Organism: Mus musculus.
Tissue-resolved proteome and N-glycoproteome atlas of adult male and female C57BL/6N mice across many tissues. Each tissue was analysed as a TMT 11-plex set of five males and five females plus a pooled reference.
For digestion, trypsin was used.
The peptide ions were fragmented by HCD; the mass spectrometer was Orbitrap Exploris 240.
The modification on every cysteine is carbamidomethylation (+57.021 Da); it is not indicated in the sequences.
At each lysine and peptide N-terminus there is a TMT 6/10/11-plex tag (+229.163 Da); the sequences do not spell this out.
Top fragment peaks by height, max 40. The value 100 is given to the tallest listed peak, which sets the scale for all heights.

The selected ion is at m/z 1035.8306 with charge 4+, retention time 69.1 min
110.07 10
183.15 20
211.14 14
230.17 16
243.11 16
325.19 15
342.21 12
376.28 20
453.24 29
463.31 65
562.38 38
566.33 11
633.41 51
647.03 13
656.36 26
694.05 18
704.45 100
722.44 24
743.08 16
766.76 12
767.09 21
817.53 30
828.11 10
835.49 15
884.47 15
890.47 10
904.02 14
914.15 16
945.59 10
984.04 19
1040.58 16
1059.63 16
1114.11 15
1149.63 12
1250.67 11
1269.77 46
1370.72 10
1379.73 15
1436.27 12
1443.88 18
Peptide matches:
* VLKEVESVTPEHCIFASNTSALPINQIAAVSK | 99%
Modifications: only the fixed ones
Elemental formula: C176[13C]12H310N43[15N]3O55S
Error: +0.6 ppm
Explained intensity: 90%
Cleavages seen: 17 of 31
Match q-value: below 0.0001
From protein: Trifunctional enzyme subunit alpha, mitochondrial (Hadha, Q8BMS1)
Protein positions: 458-489
Protein's organism: Mus musculus
Neutral mass: 4139.293 Da
Residues the ladder does not order: V1-T9, P10-E11, S17-A21, P23-I24
Fragment assignments:
immonium H	110.07
int(LP-CO)	183.15
int(LP)	211.14
cleaved tag	230.17
int(NQ)	243.11
int(PIN)	325.19
y1	376.28
int(PINQ)	453.24
y2	463.31
y3	562.38
int(PINQI)	566.33
y4	633.41
b13³⁺	656.36
b14³⁺	694.05
y5	704.45
b9²⁺	722.44
b15³⁺	743.08
b16³⁺	766.76
b16³⁺ 13C	767.09
y6	817.53
b11²⁺	835.49
b12²⁺	904.02
y7	945.59
b13²⁺	984.04
b14²⁺	1040.58
y8	1059.63
b15²⁺	1114.11
b16²⁺	1149.63
y10	1269.77
b21-H2O²⁺	1370.72
b21²⁺	1379.73
b22²⁺	1436.27
b9	1443.88